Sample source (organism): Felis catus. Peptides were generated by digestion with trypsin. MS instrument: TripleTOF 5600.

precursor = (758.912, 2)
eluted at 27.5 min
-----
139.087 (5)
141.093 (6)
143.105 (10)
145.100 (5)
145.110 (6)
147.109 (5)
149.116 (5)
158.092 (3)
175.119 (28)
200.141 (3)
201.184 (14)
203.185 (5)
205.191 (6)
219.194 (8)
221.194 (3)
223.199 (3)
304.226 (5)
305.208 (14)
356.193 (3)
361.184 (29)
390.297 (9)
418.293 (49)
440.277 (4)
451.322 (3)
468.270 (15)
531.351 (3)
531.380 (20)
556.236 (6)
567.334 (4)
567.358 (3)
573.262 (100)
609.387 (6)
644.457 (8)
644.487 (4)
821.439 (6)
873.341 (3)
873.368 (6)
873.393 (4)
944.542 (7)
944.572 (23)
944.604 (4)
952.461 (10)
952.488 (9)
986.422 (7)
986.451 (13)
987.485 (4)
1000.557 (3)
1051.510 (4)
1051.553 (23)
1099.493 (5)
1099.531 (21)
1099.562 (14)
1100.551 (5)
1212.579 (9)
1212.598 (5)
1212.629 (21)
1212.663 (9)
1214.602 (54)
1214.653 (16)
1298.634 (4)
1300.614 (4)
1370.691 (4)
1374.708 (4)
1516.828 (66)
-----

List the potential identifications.
(itraq8)-IILANDPDADR [0.99]

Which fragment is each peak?
y1-NH3 at 158.092, y1 at 175.119, y3 at 361.184, a1 at 390.297, b1 at 418.293, b2 at 531.380, y5-NH3 at 556.236, y5 at 573.262, b3 at 644.457, y8 at 873.368, b6 at 944.572, y9 at 986.451, y10 at 1099.531, prec at 1516.828

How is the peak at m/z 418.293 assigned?
What appears at m/z 418.293 is b1, namely the first residue (I), charge 1+.

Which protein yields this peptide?
Phosphoglucomutase 2 (PGM2, A0ABI7YVM4), residues 317 to 327.

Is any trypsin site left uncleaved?
No, none.

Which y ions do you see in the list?
y1, y3, y5, y8, y9 and y10.